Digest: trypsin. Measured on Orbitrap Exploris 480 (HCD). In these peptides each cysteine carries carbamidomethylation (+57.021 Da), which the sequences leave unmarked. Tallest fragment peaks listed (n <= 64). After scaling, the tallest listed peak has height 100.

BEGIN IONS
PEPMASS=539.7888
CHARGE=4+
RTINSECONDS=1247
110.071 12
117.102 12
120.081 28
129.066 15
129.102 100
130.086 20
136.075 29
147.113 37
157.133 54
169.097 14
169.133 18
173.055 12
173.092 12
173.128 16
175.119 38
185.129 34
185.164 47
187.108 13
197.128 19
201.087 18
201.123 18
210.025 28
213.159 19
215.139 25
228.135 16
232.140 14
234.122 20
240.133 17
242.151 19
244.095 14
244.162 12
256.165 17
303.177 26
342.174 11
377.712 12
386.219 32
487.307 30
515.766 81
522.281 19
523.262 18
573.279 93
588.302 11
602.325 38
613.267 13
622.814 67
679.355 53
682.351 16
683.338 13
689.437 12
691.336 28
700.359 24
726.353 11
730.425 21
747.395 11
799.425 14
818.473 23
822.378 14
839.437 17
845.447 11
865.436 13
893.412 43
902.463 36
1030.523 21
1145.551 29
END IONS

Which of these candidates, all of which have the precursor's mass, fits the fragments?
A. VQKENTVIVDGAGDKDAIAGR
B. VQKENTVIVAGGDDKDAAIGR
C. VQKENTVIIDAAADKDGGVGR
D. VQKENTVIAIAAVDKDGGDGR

A: VQKENTVIVDGAGDKDAIAGR. b and y ions with a match: 16 for A, 13 for B, 7 for C and 7 for D.

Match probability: 0.99
Peak assignments:
* 573.28 = y12 2+
* 515.77 = y11 2+
* 622.81 = y13 2+
* 157.13 = internal AI-CO
* 679.36 = y14 2+
* 185.16 = internal VI-CO
* 175.12 = y1
* 602.33 = y6
* 902.46 = y9
* 185.13 = internal AI
* 1145.55 = y12
* 303.18 = y3
* 700.36 = b6
* 1030.52 = y11
* 730.43 = y7
* 213.16 = internal VI
* 242.15 = internal IAG
* 201.12 = internal TV
* 256.17 = internal AIA
* 682.35 = b6-H2O
* 228.14 = b2
* 173.13 = internal TV-CO
* 129.07 = internal GA
* 799.43 = b7
* 232.14 = y2
* 683.34 = b6-NH3
* 173.06 = internal DG
* 342.17 = b6-NH3 2+
* 845.45 = y8